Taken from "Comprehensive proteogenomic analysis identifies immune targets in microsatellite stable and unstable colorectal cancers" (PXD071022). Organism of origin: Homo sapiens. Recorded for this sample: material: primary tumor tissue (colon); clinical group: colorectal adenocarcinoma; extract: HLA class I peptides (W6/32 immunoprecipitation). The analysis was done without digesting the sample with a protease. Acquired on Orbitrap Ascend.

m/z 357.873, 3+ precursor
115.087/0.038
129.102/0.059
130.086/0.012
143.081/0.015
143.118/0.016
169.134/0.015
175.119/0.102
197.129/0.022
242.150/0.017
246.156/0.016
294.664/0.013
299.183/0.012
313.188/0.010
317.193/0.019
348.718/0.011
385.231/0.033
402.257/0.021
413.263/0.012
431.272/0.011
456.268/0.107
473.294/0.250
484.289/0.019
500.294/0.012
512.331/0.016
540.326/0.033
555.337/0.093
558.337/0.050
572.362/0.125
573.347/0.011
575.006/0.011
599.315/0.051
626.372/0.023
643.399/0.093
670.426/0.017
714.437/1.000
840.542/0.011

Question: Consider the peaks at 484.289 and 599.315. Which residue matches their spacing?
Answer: A residue mass of 115.027, that of aspartate (D), matches the observed gap of 115.026.

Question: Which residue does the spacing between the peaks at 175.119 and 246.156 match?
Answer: Observed difference: 71.037. Matching residue: alanine (A). Residue mass: 71.037.

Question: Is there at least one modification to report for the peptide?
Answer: No, there is none to report.

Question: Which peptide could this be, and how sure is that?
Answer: RVIDDARAR
Estimated probability: 99%

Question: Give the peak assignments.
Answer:
mz,ion
473.29,y4
456.27,y4-NH3
175.12,y1
599.32,b5
385.23,y3-NH3
402.26,y3
484.29,b4
246.16,y2
294.66,y5(2+)
299.18,internal-ARA

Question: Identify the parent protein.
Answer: Arf-GAP with GTPase, ANK repeat and PH domain-containing protein 1 (AGAP1, Q9UPQ3), residues 188 to 196.

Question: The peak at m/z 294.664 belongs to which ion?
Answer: m/z 294.664 is identified as y5(2+), representing the last 5 residues (DARAR), charge 2+.